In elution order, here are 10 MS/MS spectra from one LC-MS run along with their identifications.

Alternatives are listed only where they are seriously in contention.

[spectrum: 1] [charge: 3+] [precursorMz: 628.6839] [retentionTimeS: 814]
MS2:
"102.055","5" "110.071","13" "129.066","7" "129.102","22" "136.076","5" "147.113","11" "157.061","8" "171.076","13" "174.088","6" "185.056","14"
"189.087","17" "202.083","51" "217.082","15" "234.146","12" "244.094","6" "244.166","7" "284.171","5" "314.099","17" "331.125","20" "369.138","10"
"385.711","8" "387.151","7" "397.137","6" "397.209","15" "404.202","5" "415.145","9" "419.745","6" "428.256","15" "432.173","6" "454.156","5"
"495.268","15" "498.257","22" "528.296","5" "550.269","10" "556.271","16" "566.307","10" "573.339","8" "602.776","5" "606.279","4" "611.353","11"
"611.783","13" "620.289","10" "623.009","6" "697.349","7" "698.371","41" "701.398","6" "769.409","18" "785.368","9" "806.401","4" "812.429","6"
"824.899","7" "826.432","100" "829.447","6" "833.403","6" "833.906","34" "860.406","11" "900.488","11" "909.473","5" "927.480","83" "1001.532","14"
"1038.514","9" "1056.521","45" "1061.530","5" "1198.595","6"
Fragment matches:
y1 +K	147.113
y5	573.339
y6 +Q	701.398
y7 +Q	829.447
y8 +A	900.488
y9 +T	1001.532
b6^2	385.711
b9^2 +ITA	528.296
y1-H2O	129.102
y7-NH3	812.429
parent-NH3^3	623.009
imm E	102.055
Peptide candidates:
- RLEKNEITAQQAQNLK: 90%
Looks chimeric with: SNETGASLTYSK/2 at m/z 629.30, with b2 202.083, y2 234.146, b3 331.125, y3 397.209, b4 432.173, y4 498.257, y6 698.371, y7 769.409, y8 826.432, y9 927.480, y10 1056.521

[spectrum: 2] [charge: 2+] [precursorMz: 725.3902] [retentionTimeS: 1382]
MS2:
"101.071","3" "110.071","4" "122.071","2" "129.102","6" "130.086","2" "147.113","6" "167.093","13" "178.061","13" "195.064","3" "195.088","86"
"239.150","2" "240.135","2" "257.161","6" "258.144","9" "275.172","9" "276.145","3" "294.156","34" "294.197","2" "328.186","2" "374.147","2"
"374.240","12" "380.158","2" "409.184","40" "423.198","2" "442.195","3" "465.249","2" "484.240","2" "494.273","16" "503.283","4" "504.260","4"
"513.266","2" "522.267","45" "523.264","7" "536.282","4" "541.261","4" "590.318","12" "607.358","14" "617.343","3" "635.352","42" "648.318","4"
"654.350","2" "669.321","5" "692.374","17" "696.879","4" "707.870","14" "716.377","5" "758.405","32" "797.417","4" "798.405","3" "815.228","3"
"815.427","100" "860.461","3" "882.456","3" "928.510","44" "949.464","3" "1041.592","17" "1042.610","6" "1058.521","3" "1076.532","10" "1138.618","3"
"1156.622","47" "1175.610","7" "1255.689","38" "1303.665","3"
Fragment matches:
y1 +K	147.113
y2 +Q	275.172
y3 +V	374.240
y4 +E	503.283
y5 +S	590.318
y7 +PA	758.405
y8 +G	815.427
y9 +L	928.510
y10 +L	1041.592
y11 +D	1156.622
y12 +V	1255.689
y13^2 +H	696.879
b2 +GH	195.088
b3 +V	294.156
b4 +D	409.184
b5 +L	522.267
b6 +L	635.352
b7 +G	692.374
b9 +PA	860.461
b11 +SE	1076.532
b12 +V	1175.610
b13 +Q	1303.665
y1-H2O	129.102
y1-NH3	130.086
y2-H2O	257.161
y2-NH3	258.144
y8-H2O	797.417
y8-NH3	798.405
y11-H2O	1138.618
b3-H2O	276.145
b5-H2O	504.260
b6-H2O	617.343
b10-H2O^2	465.249
b11-H2O	1058.521
a2	167.093
a5	494.273
a6	607.358
parent-H2O^2	716.377
internal-VDL	328.186
internal-PASEV	484.240
imm Q	101.071
imm H	110.071
Peptide candidates:
- GHVDLLGPASEVQK: 99%

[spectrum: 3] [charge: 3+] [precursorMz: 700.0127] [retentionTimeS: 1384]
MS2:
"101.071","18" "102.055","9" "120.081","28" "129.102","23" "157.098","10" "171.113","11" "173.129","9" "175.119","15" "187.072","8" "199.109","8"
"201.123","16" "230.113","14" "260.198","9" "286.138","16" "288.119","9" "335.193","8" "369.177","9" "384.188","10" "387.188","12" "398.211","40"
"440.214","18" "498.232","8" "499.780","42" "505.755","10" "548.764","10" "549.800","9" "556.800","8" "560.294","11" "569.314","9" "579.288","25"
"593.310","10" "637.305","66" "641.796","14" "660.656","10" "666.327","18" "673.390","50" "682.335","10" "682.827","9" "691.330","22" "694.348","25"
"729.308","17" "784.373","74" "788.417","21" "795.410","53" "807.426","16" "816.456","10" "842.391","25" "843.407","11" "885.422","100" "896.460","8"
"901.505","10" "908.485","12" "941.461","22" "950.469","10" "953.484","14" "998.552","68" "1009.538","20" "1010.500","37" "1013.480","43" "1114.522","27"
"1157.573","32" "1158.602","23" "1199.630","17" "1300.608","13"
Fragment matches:
y1 +R	175.119
y4 +EKH	569.314
y6 +PE	795.410
y6^2	398.211
y7 +T	896.460
y8 +G	953.484
y9 +G	1010.500
y9^2	505.755
y10 +F	1157.573
y10^2	579.288
y17^2	950.469
y18^3 +P	666.327
b2 +TP	199.109
b7	729.308
b8 +L	842.391
b9 +V	941.461
b17-NH3^2	885.422
a2	171.113
internal-EEK-H2O	369.177
internal-PQSA	384.188
internal-EEK	387.188
imm Q	101.071
imm E	102.055
imm F	120.081
Peptide candidates:
- TPQSADELVFGGTPEEKHR: 99%
Looks chimeric with: VTSNPLDPQITSK/2 at m/z 700.38, with b2 201.123, y3 335.193, y6 673.390, y7 788.417, y8 901.505, y9 998.552, y11 1199.630

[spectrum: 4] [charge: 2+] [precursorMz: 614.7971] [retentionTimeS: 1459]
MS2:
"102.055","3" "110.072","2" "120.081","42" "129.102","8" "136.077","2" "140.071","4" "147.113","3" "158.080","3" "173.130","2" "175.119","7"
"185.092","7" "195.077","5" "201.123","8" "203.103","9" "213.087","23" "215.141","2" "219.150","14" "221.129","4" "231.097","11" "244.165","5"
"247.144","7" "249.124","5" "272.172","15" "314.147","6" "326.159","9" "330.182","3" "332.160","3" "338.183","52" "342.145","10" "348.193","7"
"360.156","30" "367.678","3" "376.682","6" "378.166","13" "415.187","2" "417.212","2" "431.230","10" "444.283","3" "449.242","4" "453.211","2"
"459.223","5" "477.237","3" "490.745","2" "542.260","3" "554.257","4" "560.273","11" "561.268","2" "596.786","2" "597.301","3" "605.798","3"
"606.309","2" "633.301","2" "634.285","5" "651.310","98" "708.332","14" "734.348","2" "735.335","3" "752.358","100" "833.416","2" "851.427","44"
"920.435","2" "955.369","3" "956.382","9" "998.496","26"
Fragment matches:
y1 +R	175.119
y2 +Y	338.183
y3 +D	453.211
y4 +T	554.257
y5 +P	651.310
y5^2	326.159
y6 +T	752.358
y6^2	376.682
y7 +V	851.427
y8 +F	998.496
b2 +ET	231.097
b3 +F	378.166
b4 +V	477.237
y5-H2O	633.301
y5-NH3	634.285
y6-H2O	734.348
y6-NH3	735.335
y6-H2O^2	367.678
y7-H2O	833.416
y7-H2O^2	417.212
y8-H2O^2	490.745
b2-H2O	213.087
b3-H2O	360.156
b4-H2O	459.223
b5-H2O	560.273
a1	102.055
a2	203.103
a4	449.242
internal-VT-CO	173.130
internal-VT	201.123
internal-FV-CO	219.150
internal-TF-CO	221.129
internal-FV	247.144
internal-TF	249.124
internal-TFV-H2O	330.182
internal-TFV	348.193
imm F	120.081
imm Y	136.077
Peptide candidates:
- ETFVTPTDYR: 99%

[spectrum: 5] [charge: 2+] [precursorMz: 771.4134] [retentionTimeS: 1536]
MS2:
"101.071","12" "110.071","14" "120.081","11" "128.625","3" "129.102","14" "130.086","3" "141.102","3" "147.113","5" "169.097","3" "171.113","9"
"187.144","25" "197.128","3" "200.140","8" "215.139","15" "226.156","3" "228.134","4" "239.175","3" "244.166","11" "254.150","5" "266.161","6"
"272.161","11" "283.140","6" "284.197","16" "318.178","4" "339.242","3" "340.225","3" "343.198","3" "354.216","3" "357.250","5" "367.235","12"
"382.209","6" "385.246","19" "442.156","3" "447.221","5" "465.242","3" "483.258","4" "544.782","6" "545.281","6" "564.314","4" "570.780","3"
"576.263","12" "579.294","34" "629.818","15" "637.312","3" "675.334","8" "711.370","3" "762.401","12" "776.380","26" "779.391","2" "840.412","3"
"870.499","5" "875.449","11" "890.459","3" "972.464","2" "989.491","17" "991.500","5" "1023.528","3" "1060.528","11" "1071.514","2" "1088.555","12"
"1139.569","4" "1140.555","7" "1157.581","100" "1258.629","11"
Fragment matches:
y1 +K	147.113
y3 +NG	318.178
y4 +E	447.221
y5 +E	576.263
y6 +V	675.334
y7 +T	776.380
y8 +V	875.449
y9 +N	989.491
y10 +A	1060.528
y11 +P	1157.581
y11^2	579.294
y12 +T	1258.629
y12^2	629.818
b2 +LG	171.113
b3 +L	284.197
b4 +T	385.246
y1-H2O	129.102
y1-NH3	130.086
y9-NH3	972.464
y11-H2O	1139.569
y11-NH3	1140.555
y11-NH3^2	570.780
b4-H2O	367.235
a4	357.250
parent-H2O^2	762.401
internal-PA-CO	141.102
internal-PA	169.097
internal-GLT-H2O	254.150
internal-GLT	272.161
internal-PAN	283.140
internal-PANV	382.209
internal-PANVT	483.258
Peptide candidates:
- LGLTPANVTVEENGK: 99%
Looks chimeric with: TIQPNDDVNKSQSSNDTFPTGMHIAAYK/4 at m/z 770.62, with b2 215.139, b3 343.198, y8 890.459, y9 991.500, y10 1088.555

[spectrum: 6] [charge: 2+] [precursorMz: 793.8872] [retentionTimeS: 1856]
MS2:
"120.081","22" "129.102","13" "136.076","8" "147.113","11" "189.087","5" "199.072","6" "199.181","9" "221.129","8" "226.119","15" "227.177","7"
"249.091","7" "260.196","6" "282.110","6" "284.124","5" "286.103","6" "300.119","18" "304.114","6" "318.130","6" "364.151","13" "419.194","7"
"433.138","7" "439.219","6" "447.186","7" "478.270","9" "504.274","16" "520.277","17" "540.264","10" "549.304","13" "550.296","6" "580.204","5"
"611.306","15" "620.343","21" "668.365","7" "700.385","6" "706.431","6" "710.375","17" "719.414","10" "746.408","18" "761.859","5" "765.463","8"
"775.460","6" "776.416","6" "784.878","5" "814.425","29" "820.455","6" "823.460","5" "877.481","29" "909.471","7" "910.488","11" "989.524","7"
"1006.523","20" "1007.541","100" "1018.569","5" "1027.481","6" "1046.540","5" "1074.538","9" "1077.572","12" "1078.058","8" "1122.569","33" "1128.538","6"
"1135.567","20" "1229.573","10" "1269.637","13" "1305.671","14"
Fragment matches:
y1 +K	147.113
y3 +YE	439.219
y4 +T	540.264
y5 +A	611.306
y6 +V	710.375
y7 +I	823.460
y8 +S	910.488
y9 +P	1007.541
y9^2	504.274
y10 +D	1122.569
y11 +F	1269.637
b3 +EST	318.130
y1-H2O	129.102
y9-H2O	989.524
b2-H2O	199.072
b3-H2O	300.119
b4-H2O	447.186
a2	189.087
parent-H2O^2	784.878
internal-TFD	364.151
imm F	120.081
imm Y	136.076
Peptide candidates:
- ESTFDPSIVATYEK: 99%

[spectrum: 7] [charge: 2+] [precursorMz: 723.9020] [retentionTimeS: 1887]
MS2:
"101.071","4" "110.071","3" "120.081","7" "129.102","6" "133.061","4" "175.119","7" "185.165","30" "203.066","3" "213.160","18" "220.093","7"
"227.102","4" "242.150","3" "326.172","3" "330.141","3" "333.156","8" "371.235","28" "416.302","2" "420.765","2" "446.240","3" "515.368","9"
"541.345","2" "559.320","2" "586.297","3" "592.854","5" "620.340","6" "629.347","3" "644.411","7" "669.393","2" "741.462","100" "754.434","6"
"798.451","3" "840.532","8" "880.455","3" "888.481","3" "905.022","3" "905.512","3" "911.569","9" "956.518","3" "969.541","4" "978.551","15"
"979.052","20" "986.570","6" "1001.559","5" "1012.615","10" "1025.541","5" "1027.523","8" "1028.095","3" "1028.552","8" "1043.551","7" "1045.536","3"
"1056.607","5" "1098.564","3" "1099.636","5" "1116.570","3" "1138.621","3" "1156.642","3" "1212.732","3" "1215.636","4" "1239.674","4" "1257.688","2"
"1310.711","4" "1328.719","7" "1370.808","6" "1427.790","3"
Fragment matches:
y1 +N	133.061
y2 +S	220.093
y8	888.481
y9 +L	1001.559
b3 +FGQ	333.156
b4 +I	446.240
b5 +L	559.320
b9	986.570
b10 +L	1099.636
y2-NH3	203.066
y3-H2O	330.141
b7-H2O	798.451
b9-NH3	969.541
imm Q	101.071
imm F	120.081
Peptide candidates:
- FGQILKEGILQSN: 90%
Looks chimeric with: IVFTSLHGTSITAVPEVLKR/3 at m/z 723.42, with y1 175.119, b2 213.160, y4 515.368, y5 644.411, y6 741.462, y7 840.532, y8 911.569, b9 956.518, y9 1012.615, b10 1043.551, b11 1156.642, y11 1212.732, b12 1257.688, b13 1328.719, y13 1370.808, b14 1427.790

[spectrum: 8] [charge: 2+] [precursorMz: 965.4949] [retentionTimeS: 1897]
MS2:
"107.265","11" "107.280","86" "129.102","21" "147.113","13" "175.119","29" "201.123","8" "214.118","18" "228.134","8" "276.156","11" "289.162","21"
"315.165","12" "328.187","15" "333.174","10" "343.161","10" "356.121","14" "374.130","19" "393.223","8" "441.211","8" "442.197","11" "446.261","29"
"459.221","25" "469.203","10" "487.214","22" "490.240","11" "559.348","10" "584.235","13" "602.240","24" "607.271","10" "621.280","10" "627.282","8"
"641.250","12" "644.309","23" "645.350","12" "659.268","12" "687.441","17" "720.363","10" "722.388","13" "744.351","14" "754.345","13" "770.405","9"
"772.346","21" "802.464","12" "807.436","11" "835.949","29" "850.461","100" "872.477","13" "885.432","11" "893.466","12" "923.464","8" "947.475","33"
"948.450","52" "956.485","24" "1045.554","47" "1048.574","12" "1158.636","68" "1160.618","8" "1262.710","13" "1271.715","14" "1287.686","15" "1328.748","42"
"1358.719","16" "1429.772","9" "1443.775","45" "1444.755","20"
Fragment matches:
y1 +K	147.113
y2 +E	276.156
y4 +GL	446.261
y5 +L	559.348
y6 +K	687.441
y7 +D	802.464
y9 +NE	1045.554
y10 +I	1158.636
y11 +I	1271.715
y12 +G	1328.748
y13 +D	1443.775
y13^2	722.388
y15^2 +GI	807.436
y16^2 +G	835.949
y17^2 +D	893.466
b5	374.130
b6 +I	487.214
b7 +D	602.240
b8 +G	659.268
b9 +I	772.346
b10 +I	885.432
y1-H2O	129.102
b5-H2O	356.121
b6-H2O	469.203
b7-H2O	584.235
b8-H2O	641.250
b9-H2O	754.345
a6	459.221
a9	744.351
parent-H2O^2	956.485
internal-IN	228.134
internal-DGGI	343.161
Peptide candidates:
- SGDGGIDGIINEDKLGLEK: 98%

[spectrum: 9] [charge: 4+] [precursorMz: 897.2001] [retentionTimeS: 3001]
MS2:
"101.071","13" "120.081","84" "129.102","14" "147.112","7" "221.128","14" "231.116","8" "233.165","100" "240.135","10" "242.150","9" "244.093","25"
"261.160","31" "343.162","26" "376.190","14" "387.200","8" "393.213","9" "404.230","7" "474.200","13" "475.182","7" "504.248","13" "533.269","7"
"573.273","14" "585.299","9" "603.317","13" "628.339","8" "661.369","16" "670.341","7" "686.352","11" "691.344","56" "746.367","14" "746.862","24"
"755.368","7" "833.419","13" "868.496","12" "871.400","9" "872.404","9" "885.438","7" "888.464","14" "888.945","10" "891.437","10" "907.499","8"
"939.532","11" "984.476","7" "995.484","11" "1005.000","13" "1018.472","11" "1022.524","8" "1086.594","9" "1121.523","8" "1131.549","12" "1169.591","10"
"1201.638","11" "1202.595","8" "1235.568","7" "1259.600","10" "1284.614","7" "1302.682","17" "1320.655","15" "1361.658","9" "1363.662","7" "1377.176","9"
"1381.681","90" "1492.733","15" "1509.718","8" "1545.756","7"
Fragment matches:
y1 +K	147.112
y3 +WA	404.230
y4 +E	533.269
y5 +K	661.369
y5^3	221.128
y7 +FV	907.499
y8 +D	1022.524
y9 +F	1169.591
y9^2	585.299
y10 +D	1284.614
y11 +P	1381.681
y11^2	691.344
y12 +Q	1509.718
y12^2	755.368
y14^2 +FI	885.438
y17^2 +PAA	1005.000
y17^3	670.341
y23^2	1320.655
y24^2 +I	1377.176
b2 +FI	261.160
b3 +D	376.190
b4 +Q	504.248
b5 +V	603.317
b7 +MV	833.419
y1-H2O	129.102
y3-NH3	387.200
y11-H2O	1363.662
y12-NH3	1492.733
y12-H2O^2	746.367
y12-NH3^2	746.862
a2	233.165
internal-VM	231.116
internal-PAA	240.135
internal-IQ	242.150
internal-DQ	244.093
internal-DQV	343.162
internal-DQVM	474.200
internal-PDFD	475.182
internal-PAAFIQ	628.339
imm Q	101.071
imm F	120.081
Peptide candidates:
- FIDQVMVIGEGEKMPAAFIQPDFDFVKEWAK: 99%

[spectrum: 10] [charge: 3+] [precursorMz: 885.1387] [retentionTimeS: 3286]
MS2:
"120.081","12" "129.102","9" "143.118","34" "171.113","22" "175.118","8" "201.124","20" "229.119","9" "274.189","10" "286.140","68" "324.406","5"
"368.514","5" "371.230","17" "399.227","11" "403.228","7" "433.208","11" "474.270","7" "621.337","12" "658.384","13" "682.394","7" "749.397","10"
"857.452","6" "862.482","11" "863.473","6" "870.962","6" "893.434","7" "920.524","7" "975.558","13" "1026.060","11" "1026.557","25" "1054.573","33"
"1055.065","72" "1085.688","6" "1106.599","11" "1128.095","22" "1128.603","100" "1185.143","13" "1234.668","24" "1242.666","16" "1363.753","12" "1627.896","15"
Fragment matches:
y1 +R	175.118
y2 +V	274.189
y3 +E	403.228
y4 +A	474.270
y5 +F	621.337
y6 +Q	749.397
y7 +L	862.482
y8 +L	975.558
y9 +M	1106.599
y10 +Q	1234.668
y17^2	1026.060
y18^2 +G	1054.573
y19^2 +F	1128.095
b2 +GI	171.113
b3 +D	286.140
b4 +I	399.227
b11	1128.603
a2	143.118
a4	371.230
internal-ID-CO	201.124
internal-ID	229.119
internal-DIFG	433.208
imm F	120.081
y17^2 isotope	1026.557
Peptide candidates:
- GIDIFGPDVLTYKQMLLQFAEVR: 99%

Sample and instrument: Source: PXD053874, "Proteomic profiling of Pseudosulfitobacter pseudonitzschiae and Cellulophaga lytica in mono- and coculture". Species in the dataset: Cellulophaga lytica and Pseudosulfitobacter pseudonitzschiae. Conditions of this sample: material: cells from agar colonies; medium: RMAR agar (1.2% agar). Digestion enzyme: trypsin. MS/MS on Orbitrap Exploris 480, fragmentation by HCD.